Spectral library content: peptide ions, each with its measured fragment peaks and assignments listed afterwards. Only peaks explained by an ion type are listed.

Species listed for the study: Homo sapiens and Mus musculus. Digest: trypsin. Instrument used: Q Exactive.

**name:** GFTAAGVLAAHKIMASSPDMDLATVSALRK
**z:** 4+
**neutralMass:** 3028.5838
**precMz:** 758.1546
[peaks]
> 228.134 124 = internal-AGV
> 288.133 576 = b3-18
> 306.144 488 = b3
> 359.171 384 = b4-18
> 377.183 123 = b4
> 430.208 178 = b5-18
> 448.217 113 = b5
> 459.153 289 = internal-PDMD
> 487.335 169 = y4
> 574.366 813 = y5
> 602.838 129 = y11^2
> 673.435 507 = y6
> 708.878 487 = y13^2
> 752.394 152 = y14^2
> 774.483 993 = y7
> 795.911 126 = y15^2
> 809.434 204 = y23^3
> 831.426 158 = y16^2
> 845.519 999 = y8
> 861.460 293 = y25^3
> 885.140 310 = y26^3
> 896.951 209 = y17^2
> 897.452 267 = y17^2 iso1
> 908.826 176 = y27^3
> 942.508 126 = y28^3
> 942.839 250 = y28^3 iso1
> 953.491 154 = y18^2
> 958.605 332 = y9
> 1036.498 175 = b21^2
> 1073.630 320 = y10
> 1157.107 130 = y22^2
> 1204.667 200 = y11
> 1319.694 139 = y12
> 1416.749 371 = y13
P(correct): 0.99

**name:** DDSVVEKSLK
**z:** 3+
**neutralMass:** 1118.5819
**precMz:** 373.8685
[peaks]
> 84.045 157 = immonium E-18
> 84.081 319 = immonium K-17
> 86.097 999 = immonium L/I
> 88.040 377 = a1
> 129.102 408 = y1-18
> 130.086 120 = y1-17
> 147.113 180 = y1
> 203.066 186 = a2
> 347.227 137 = y3
> 352.220 238 = y6^2
> 475.323 94 = y4
> 604.366 158 = y5
> 703.434 261 = y6
P(correct): 0.98

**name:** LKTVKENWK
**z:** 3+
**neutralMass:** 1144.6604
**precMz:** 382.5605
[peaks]
> 84.045 44 = immonium E-18
> 84.081 503 = immonium K-17
> 86.097 564 = immonium L/I
> 87.056 51 = immonium N
> 102.055 41 = immonium E
> 129.102 999 = y1-18
> 130.086 68 = y1-17
> 147.113 110 = y1
> 159.091 59 = immonium W
> 242.186 46 = b2
> 376.557 46 = parent-18^3
> 376.887 32 = parent-17^3
> 447.236 35 = y3
> 452.746 123 = y7^2
> 508.284 40 = y8-17^2
> 516.795 121 = y8^2
> 576.278 77 = y4
> 704.371 166 = y5
> 803.437 54 = y6
> 904.488 53 = y7
P(correct): 0.99

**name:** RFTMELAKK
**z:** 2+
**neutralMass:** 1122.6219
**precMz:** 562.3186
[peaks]
> 84.081 303 = immonium K-17
> 86.097 344 = immonium L/I
> 101.107 33 = immonium K
> 102.055 31 = immonium E
> 112.087 36 = immonium R-17
> 120.081 36 = immonium F
> 129.102 999 = y1-18
> 130.086 160 = y1-17
> 147.112 285 = y1
> 200.139 117 = internal-AK
> 257.198 32 = y2-18
> 275.207 154 = y2
> 346.242 35 = y3
> 459.326 28 = y4
> 536.267 27 = b4
> 553.310 58 = parent-18^2
> 553.805 72 = parent-17^2
> 665.304 204 = b5
> 750.396 40 = a6
> 778.388 159 = b6
> 821.432 177 = a7
> 849.428 383 = b7
> 977.521 208 = b8
P(correct): 0.99